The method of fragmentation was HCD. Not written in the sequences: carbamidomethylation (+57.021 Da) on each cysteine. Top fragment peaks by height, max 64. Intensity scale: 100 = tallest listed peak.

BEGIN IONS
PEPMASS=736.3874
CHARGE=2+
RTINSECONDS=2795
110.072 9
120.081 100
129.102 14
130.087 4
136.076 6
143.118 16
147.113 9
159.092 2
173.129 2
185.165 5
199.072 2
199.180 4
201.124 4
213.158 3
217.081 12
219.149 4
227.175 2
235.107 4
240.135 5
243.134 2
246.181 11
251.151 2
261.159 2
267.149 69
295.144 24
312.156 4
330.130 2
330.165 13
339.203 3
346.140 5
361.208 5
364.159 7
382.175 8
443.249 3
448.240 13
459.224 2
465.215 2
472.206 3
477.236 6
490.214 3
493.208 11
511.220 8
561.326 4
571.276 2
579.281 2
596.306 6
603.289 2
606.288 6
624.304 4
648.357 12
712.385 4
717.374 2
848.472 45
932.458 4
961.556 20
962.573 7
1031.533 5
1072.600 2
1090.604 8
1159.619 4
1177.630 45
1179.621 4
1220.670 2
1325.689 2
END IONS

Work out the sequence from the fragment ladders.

The precursor has m/z 736.3874 and charge 2+, which gives a neutral mass of 1470.760 Da.

From a start of water plus a proton (19.018), the y ions read from the C-terminal end:
y1 147.113: +128.095 = K
y2 246.181: +99.068 = V
y3 361.208: +115.027 = D
y4 448.240: +87.032 = S
y5 561.326: +113.086 = L/I
y6 648.357: +87.031 = S
y8 848.472: +200.115 = a gap that could be L/I + S, or T + V
y9 961.556: +113.084 = L/I
y10 1090.604: +129.048 = E
y11 1177.630: +87.026 = S
Subtracting the last y ion from MH+: 294.14 = tentatively F + F

In the b series, reading runs from the N-terminus and begins at a proton (1.007):
b2 295.144: +294.137 = tentatively F + F
b3 382.175: +87.031 = S
b4 511.220: +129.045 = E
b5 624.304: +113.084 = L/I

Partial sequence: {294.137}SEL{200.115}SLSDVK. Mass does not tell L from I, so L stands for either.

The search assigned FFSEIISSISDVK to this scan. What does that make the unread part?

- FF: calculated 294.137, observed 294.137
- IS: calculated 200.116, observed 200.115
Total: 1470.761 Da calculated, 1470.760 Da from the precursor.

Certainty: 0.99
Marked peaks:
| m/z | ion |
|---|---|
| 120.081 | F immonium |
| 129.102 | y1-H2O |
| 130.087 | y1-NH3 |
| 147.113 | y1 |
| 173.129 | internal IS-CO |
| 199.072 | internal SE-H2O |
| 199.180 | internal II-CO |
| 201.124 | internal IS |
| 217.081 | internal SE |
| 227.175 | internal II |
| 235.107 | internal FS |
| 243.134 | internal EI |
| 246.181 | y2 |
| 267.149 | a2 |
| 295.144 | b2 |
| 312.156 | internal SEI-H2O |
| 330.165 | internal SEI |
| 361.208 | y3 |
| 382.175 | b3 |
| 443.249 | internal SEII |
| 448.240 | y4 |
| 477.236 | internal FSEI |
| 493.208 | b4-H2O |
| 511.220 | b4 |
| 561.326 | y5 |
| 596.306 | a5 |
| 606.288 | b5-H2O |
| 624.304 | b5 |
| 648.357 | y6 |
| 717.374 | y7-H2O |
| 848.472 | y8 |
| 961.556 | y9 |
| 1072.600 | y10-H2O |
| 1090.604 | y10 |
| 1159.619 | y11-H2O |
| 1177.630 | y11 |